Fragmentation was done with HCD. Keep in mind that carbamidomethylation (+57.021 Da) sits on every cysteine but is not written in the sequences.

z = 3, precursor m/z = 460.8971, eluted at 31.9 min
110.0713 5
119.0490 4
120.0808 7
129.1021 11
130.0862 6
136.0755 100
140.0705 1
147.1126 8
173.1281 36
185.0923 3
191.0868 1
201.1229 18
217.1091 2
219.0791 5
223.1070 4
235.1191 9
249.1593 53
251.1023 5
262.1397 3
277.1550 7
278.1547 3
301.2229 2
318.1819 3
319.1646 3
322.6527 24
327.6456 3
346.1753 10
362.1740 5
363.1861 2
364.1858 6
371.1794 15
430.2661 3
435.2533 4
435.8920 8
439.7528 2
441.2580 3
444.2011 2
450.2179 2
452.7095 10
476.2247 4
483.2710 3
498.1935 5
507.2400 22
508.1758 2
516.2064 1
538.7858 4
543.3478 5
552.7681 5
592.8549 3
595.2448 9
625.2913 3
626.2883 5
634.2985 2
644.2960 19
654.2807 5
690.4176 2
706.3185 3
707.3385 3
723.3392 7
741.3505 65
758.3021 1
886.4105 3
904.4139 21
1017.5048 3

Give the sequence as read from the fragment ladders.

The precursor sits at m/z 460.8971 with charge 3+, so the neutral mass is 1379.669 Da.

Beginning at water plus a proton (19.018), read the y ions from the C-terminus:
y1 147.1126: +128.0948 = K
y2 262.1397: +115.0271 = D
y3 363.1861: +101.0464 = T
y4 450.2179: +87.0318 = S
y5 507.2400: +57.0221 = G
y6 644.2960: +137.0560 = H
y7 741.3505: +97.0545 = P
y8 904.4139: +163.0634 = Y
y9 1017.5048: +113.0909 = L/I
Remainder from the last y ion to MH+: 363.17 = an unassigned stretch

b series | from N-terminus | start H+ (1.007):
b2 277.1550: +276.1477 = a gap (could be L/I + Y, in either order)
b3 364.1858: +87.0308 = S

Reading, N- to C-terminus: <gap 276.1477>SLYPHGSTDK (unresolved stretches are given as masses). Leu and Ile weigh the same, so both are written L.

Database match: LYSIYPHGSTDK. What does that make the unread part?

276.1477 = LY (calculated 276.147)
Peptide mass: 1379.672 Da (calculated).

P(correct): 0.99
Fragment annotation: imm(H) = 110.0713; y1-18 = 129.1021; y1-17 = 130.0862; imm(Y) = 136.0755; y1 = 147.1126; int. SI-28 = 173.1281; int. SI = 201.1229; int. YS-28 = 223.1070; int. PH = 235.1191; a2 = 249.1593; int. YS = 251.1023; y2 = 262.1397; b2 = 277.1550; y6^2 = 322.6527; b3-18 = 346.1753; y7-18^2 = 362.1740; y3 = 363.1861; b3 = 364.1858; y7^2 = 371.1794; y8-17^2 = 444.2011; y4 = 450.2179; y8^2 = 452.7095; y5 = 507.2400; y10^2 = 552.7681; int. PHGSTD = 595.2448; y11-18^2 = 625.2913; y6-18 = 626.2883; y11^2 = 634.2985; y6 = 644.2960; y7-18 = 723.3392; y7 = 741.3505; y8-18 = 886.4105; y8 = 904.4139; y9 = 1017.5048